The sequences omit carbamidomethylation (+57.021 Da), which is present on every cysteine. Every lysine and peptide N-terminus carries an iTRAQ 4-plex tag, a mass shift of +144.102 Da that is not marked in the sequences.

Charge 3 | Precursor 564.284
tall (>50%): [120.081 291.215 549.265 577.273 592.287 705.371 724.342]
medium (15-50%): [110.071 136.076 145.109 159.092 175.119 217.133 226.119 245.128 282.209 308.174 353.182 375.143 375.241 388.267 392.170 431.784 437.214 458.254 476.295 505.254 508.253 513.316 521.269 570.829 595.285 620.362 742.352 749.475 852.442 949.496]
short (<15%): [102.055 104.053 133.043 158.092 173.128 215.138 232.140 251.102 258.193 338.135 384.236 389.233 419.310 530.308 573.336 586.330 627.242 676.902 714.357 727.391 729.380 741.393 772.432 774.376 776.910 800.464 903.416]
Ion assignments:
ion	m/z
imm E	102.055
imm F	120.081
imm C(cam)	133.043
imm Y	136.076
cleaved tag	145.109
y1-17	158.092
y1	175.119
internal FP-28	217.133
y2	232.140
internal FP	245.128
b1	308.174
y3-17	375.143
y3	392.170
b2	437.214
y4	505.254
b3	508.253
b4-18	577.273
y5	592.287
b4	595.285
y6	705.371
a5	714.357
b5-18	724.342
b5	742.352
y7	852.442
y8	949.496
Assignment: YEASFPFLSLCGR (0.99)
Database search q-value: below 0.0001

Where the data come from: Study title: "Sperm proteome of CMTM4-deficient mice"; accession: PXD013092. Material from Mus musculus was analysed. Proteolytic enzyme: trypsin. What were the spectra measured on? Q Exactive.